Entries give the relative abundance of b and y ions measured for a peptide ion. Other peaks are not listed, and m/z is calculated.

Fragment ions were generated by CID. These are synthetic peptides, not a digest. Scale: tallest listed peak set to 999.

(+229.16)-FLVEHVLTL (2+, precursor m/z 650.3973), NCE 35
233.150|10 <y2>
346.234|10 <y3>
428.250|779 <b5 2+>
477.784|999 <b6 2+>
490.323|10 <b2>
534.326|689 <b7 2+>
582.361|20 <y5>
584.850|410 <b8 2+>
589.391|40 <b3>
718.434|190 <b4>
855.493|150 <b5>
954.561|120 <b6>
1067.645|20 <b7>

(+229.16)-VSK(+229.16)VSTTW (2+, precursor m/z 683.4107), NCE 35
306.145|40 <y2>
329.239|180 <b1>
416.271|60 <b2>
436.802|300 <b4 2+>
480.318|370 <b5 2+>
494.225|20 <y4>
530.842|579 <b6 2+>
581.366|999 <b7 2+>
773.529|70 <b3>
872.597|90 <b4>
950.551|70 <y6>
959.629|60 <b5>
1037.583|430 <y7>
1060.677|40 <b6>
1161.724|20 <b7>

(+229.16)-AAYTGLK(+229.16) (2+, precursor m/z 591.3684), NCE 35
301.207|689 <b1>
372.244|749 <b2>
376.276|759 <y1>
405.750|10 <y5 2+>
441.268|30 <y6 2+>
489.360|240 <y2>
535.308|799 <b3>
546.381|809 <y3>
636.355|380 <b4>
647.429|999 <y4>
693.377|310 <b5>
806.461|440 <b6>
810.492|909 <y5>
881.529|909 <y6>

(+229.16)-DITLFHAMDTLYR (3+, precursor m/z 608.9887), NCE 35
175.119|10 <y1>
338.182|30 <y2>
345.197|30 <b1>
451.266|30 <y3>
458.281|30 <b2>
478.774|869 <b6 2+>
503.742|619 <y8 2+>
514.292|390 <b7 2+>
552.314|340 <y4>
559.329|120 <b3>
577.277|90 <y9 2+>
579.813|50 <b8 2+>
637.326|210 <b9 2+>
667.341|240 <y5>
672.413|410 <b4>
684.342|10 <y11 2+>
687.850|50 <b10 2+>
740.884|40 <y12 2+>
744.392|40 <b11 2+>
798.381|659 <y6>
819.481|999 <b5>
825.924|50 <b12 2+>
869.419|829 <y7>
956.540|10 <b6>
1006.477|120 <y8>
1153.546|20 <y9>

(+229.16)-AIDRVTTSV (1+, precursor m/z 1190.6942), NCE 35
414.291|50 <b2>
529.318|280 <b3>
662.383|999 <y6>
685.419|160 <b4>
777.410|30 <y7>
784.488|50 <b5>
885.536|30 <b6>
890.494|30 <y8>
986.583|50 <b7>
1073.615|190 <b8>

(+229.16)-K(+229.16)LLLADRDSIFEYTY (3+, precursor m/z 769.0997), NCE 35
283.129|52 <y2>
294.218|10 <b1 2+>
350.760|21 <b2 2+>
407.302|52 <b3 2+>
446.192|21 <y3>
463.844|42 <b4 2+>
499.362|21 <b5 2+>
556.876|146 <b6 2+>
634.926|21 <b7 2+>
692.440|198 <b8 2+>
700.512|21 <b2>
722.303|21 <y5>
735.956|62 <b9 2+>
792.498|114 <b10 2+>
866.032|271 <b11 2+>
922.419|21 <y7>
930.553|999 <b12 2+>
1012.085|791 <b13 2+>
1062.609|198 <b14 2+>
1112.744|31 <b6>
1193.547|31 <y9>
1379.611|10 <y11>

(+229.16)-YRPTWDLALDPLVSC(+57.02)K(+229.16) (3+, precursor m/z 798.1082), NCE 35
376.276|100 <y1>
393.234|20 <b1>
467.261|160 <b5 2+>
524.774|490 <b6 2+>
536.306|110 <y2>
549.335|10 <b2>
581.316|60 <b7 2+>
623.338|490 <y3>
673.377|180 <b9 2+>
722.407|280 <y4>
747.435|40 <b4>
779.417|120 <b11 2+>
835.959|220 <b12 2+>
873.969|10 <y13 2+>
885.493|350 <b13 2+>
929.009|50 <b14 2+>
932.544|999 <y6>
933.514|370 <b5>
1000.545|40 <y15 2+>
1009.024|40 <b15 2+>
1047.571|110 <y7>
1048.541|70 <b6>
1160.655|30 <y8>
1161.625|40 <b7>
1231.692|20 <y9>
1232.662|40 <b8>
1344.776|70 <y10>
1345.747|90 <b9>
1460.774|130 <b10>

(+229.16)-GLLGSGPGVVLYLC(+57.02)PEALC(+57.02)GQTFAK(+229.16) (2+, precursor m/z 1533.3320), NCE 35
447.313|30 <y2>
513.360|100 <b3>
570.381|90 <b4>
594.381|70 <y3>
657.413|180 <b5>
695.429|130 <y4>
714.435|200 <b6>
805.897|20 <y12 2+>
811.488|30 <b7>
823.488|40 <y5>
862.439|10 <y13 2+>
868.509|240 <b8>
880.509|150 <y6>
943.971|10 <y14 2+>
967.577|619 <b9>
1040.540|270 <y7>
1066.646|619 <b10>
1153.624|190 <y8>
1176.618|10 <y19 2+>
1179.730|569 <b11>
1224.661|270 <y9>
1342.793|579 <b12>
1353.703|50 <y10>
1450.756|999 <y11>
1455.877|490 <b13>
1610.787|639 <y12>
1615.908|320 <b14>
1723.871|400 <y13>
1842.003|100 <b16>
1886.934|400 <y14>
1913.040|80 <b17>
2000.018|220 <y15>

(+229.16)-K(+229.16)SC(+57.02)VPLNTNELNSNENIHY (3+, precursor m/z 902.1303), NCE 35
273.637|10 <y4 2+>
319.140|146 <y2>
395.180|10 <y6 2+>
417.749|114 <b3 2+>
432.224|10 <y3>
467.283|177 <b4 2+>
515.810|31 <b5 2+>
546.267|52 <y4>
572.352|177 <b6 2+>
587.428|62 <b1>
616.781|10 <y10 2+>
629.373|250 <b7 2+>
674.460|31 <b2>
675.310|42 <y5>
679.897|146 <b8 2+>
724.326|42 <y12 2+>
736.918|291 <b9 2+>
781.348|83 <y13 2+>
789.353|73 <y6>
801.440|625 <b10 2+>
834.491|62 <b3>
837.890|42 <y14 2+>
857.982|344 <b11 2+>
876.385|146 <y7>
886.416|125 <y15 2+>
915.003|208 <b12 2+>
933.559|302 <b4>
935.950|31 <y16 2+>
958.519|146 <b13 2+>
990.428|177 <y8>
1015.965|135 <y17 2+>
1080.062|146 <b15 2+>
1103.512|156 <y9>
1137.083|687 <b16 2+>
1143.696|83 <b6>
1193.625|999 <b17 2+>
1232.554|73 <y10>
1257.739|42 <b7>
1346.597|73 <y11>
1447.645|62 <y12>
1561.688|42 <y13>
1601.872|10 <b10>
1771.825|62 <y15>

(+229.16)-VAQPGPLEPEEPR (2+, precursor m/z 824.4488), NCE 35
272.172|210 <y2>
329.239|160 <b1>
400.276|200 <b2>
401.214|90 <y3>
528.334|599 <b3>
560.785|20 <y10 2+>
625.387|20 <b4>
627.310|599 <y5>
682.409|70 <b5>
756.352|30 <y6>
892.545|60 <b7>
966.489|70 <y8>
1021.588|579 <b8>
1023.511|100 <y9>
1120.563|999 <y10>
1247.683|130 <b10>
1248.622|80 <y11>
1319.659|250 <y12>
1376.726|350 <b11>
1473.779|10 <b12>

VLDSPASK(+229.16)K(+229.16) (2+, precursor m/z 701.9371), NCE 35
376.276|60 <y1>
446.305|10 <y4 2+>
494.831|110 <y5 2+>
538.347|999 <y6 2+>
583.309|40 <b6>
595.861|120 <y7 2+>
652.403|50 <y8 2+>
670.341|100 <b7>
733.534|20 <y2>
820.566|20 <y3>
891.603|10 <y4>
988.656|30 <y5>
1027.599|20 <b8>